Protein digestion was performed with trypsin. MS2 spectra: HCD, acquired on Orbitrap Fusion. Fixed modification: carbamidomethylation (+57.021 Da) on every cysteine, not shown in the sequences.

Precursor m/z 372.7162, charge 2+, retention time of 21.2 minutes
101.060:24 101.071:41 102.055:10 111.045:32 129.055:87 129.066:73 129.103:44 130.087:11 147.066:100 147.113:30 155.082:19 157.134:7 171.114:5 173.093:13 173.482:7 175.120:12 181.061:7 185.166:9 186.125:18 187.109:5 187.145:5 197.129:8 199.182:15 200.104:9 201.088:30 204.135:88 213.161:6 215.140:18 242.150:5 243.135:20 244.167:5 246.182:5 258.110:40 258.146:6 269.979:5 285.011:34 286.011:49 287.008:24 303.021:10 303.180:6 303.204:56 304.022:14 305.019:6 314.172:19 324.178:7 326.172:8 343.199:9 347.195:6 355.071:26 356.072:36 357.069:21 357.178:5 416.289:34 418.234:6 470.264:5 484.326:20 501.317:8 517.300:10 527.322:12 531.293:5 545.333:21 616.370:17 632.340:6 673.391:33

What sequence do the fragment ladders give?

The precursor at m/z 372.7162, charge 2+, has a neutral mass of 743.418 Da.

From the C-terminus, the y series, with water plus one proton (19.018) as its origin:
y1 147.113: +128.095 = K
y2 204.135: +57.022 = G
y3 303.204: +99.069 = V
y4 416.289: +113.085 = L/I
y5 545.333: +129.044 = E
y6 616.370: +71.037 = A
y7 673.391: +57.021 = G
Gap from the last y ion to MH+: 71.03 = A

b ladder from the N-terminus, baseline proton = 1.007:
b(n) 129.066: +128.059 = a gap consistent with Q, or A + G
b(n) 200.104: +71.038 = A

The matching sequence is AGAELVGK, which has a calculated mass of 743.418 Da. These steps cannot tell L from I.

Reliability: very strong, 99%
What each peak is: 147.113 y(1), 204.135 y(2), 303.204 y(3), 416.289 y(4), 545.333 y(5), 616.370 y(6), 673.391 y(7), 129.066 b(2), 200.104 b(3), 129.103 y(1)-H2O, 130.087 y(1)-NH3, 186.125 y(2)-H2O, 187.109 y(2)-NH3, 527.322 y(5)-H2O, 101.071 a(2), 258.110 GAE internal, 314.172 AEL internal, 102.055 imm(E)